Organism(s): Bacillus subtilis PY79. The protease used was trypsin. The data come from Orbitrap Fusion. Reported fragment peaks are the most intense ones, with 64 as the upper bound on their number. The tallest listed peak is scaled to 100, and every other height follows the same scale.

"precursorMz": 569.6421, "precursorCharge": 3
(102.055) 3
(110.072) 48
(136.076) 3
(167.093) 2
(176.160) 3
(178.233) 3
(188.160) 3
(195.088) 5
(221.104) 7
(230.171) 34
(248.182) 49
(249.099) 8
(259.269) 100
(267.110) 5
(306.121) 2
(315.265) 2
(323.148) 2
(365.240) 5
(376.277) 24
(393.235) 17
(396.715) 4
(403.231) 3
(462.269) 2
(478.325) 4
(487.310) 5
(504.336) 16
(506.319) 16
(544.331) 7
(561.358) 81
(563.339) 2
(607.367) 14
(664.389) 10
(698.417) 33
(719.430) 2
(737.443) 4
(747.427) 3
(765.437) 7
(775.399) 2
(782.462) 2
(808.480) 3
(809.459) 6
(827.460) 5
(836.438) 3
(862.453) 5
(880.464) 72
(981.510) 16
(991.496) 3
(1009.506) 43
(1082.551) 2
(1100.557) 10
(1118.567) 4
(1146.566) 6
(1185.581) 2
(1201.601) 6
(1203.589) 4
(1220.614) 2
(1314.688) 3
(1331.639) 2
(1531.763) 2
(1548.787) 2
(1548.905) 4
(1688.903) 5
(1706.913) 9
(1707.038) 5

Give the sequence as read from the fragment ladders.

Taking the precursor at m/z 569.6421 with its charge of 3+, we get a neutral mass of 1705.904 Da.

We read the y series from the C-terminus, starting from water plus a proton (19.018):
y1 376.277: +357.259 = K(+229.16)
y2 504.336: +128.059 = Q
y3 561.358: +57.022 = G
y4 698.417: +137.059 = H
y5 827.460: +129.043 = E
y? 1100.557: +273.097 = a mass that would fit C(+57.02) + L/I, or S + W
y? 1201.601: +101.044 = T
y? 1314.688: +113.087 = L/I
From: last y ion; to: whole peptide (MH+); difference: 392.22 = Y with the terminal +229.16

For the b series, read from the N-terminus and start from a proton (1.007):
b1 393.235: +392.228 = Y with the terminal +229.16
b2 506.319: +113.084 = L/I
b3 607.367: +101.048 = T
b4 664.389: +57.022 = G
b5 765.437: +101.048 = T
b6 880.464: +115.027 = D
b7 1009.506: +129.042 = E
b8 1146.566: +137.060 = H
b9 1203.589: +57.023 = G
b10 1331.639: +128.050 = Q
Interval from the last b ion to the full peptide (MH+ less H2O): 357.26 = K(+229.16)

The peptide (+229.16)-YLTGTDEHGQK(+229.16) is the match, with a theoretical mass of 1705.904 Da. The masses do not tell L from I, so that choice is not read from the ladders.

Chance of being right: 99%
Fragment annotation:
- y1 +K(+229.16), 376.277
- y2 +Q, 504.336
- y3 +G, 561.358
- y4 +H, 698.417
- y5 +E, 827.460
- y8 +GTD, 1100.557
- y9 +T, 1201.601
- y10 +L, 1314.688
- b1 +(+229.16)-Y, 393.235
- b2 +L, 506.319
- b3 +T, 607.367
- b4 +G, 664.389
- b5 +T, 765.437
- b6 +D, 880.464
- b7 +E, 1009.506
- b8 +H, 1146.566
- b9 +G, 1203.589
- b10 +Q, 1331.639
- y2-NH3, 487.310
- y3-NH3, 544.331
- y8-H2O, 1082.551
- b5-H2O, 747.427
- b6-H2O, 862.453
- b7-H2O, 991.496
- b9-H2O, 1185.581
- a1, 365.240
- a2, 478.325
- a5, 737.443
- a7, 981.510
- a8, 1118.567
- parent, 1706.913
- internal HG-CO, 167.093
- internal HG, 195.088
- internal EH-H2O, 249.099
- internal EH, 267.110
- internal HGQ, 323.148
- E immonium, 102.055
- H immonium, 110.072
- Y immonium, 136.076
- cleaved tag, 230.171